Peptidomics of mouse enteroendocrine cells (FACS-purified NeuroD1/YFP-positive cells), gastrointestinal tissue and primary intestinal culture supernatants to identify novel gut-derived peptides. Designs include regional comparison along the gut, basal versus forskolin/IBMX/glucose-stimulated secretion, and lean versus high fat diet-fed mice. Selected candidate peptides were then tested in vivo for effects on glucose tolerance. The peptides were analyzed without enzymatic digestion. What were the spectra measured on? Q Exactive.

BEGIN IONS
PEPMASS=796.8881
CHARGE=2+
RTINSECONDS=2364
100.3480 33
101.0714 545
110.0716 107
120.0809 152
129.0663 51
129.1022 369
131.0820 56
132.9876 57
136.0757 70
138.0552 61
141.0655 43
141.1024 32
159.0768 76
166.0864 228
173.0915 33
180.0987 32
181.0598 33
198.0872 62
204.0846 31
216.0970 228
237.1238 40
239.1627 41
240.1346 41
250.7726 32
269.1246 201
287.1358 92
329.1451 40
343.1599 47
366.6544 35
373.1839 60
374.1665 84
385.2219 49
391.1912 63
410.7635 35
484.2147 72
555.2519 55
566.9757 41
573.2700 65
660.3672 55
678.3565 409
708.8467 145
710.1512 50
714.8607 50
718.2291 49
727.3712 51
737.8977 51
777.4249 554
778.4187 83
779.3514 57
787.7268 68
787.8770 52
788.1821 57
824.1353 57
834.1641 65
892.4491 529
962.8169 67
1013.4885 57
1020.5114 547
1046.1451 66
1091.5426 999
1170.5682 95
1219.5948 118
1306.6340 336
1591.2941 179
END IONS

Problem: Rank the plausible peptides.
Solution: ASQSQAQDVRVEGAF (prob. 0.99)

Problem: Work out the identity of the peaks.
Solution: 101.0714 immonium Q, 120.0809 immonium F, 129.0663 GA internal, 131.0820 a2, 141.0655 b2-18, 159.0768 b2, 166.0864 y1, 198.0872 SQ-18 internal, 216.0970 SQ internal, 237.1238 y2, 269.1246 b3-18, 287.1358 b3, 343.1599 QDV internal, 374.1665 b4, 385.2219 RVE internal, 484.2147 b5-18, 555.2519 b6-18, 573.2700 b6, 678.3565 y6, 708.8467 y13-18^2, 777.4249 y7, 787.8770 parent-18^2, 892.4491 y8, 1020.5114 y9, 1091.5426 y10, 1170.5682 b11, 1219.5948 y11, 1306.6340 y12

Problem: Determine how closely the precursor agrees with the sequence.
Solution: Theoretical m/z 796.8868; mass error +1.6 ppm.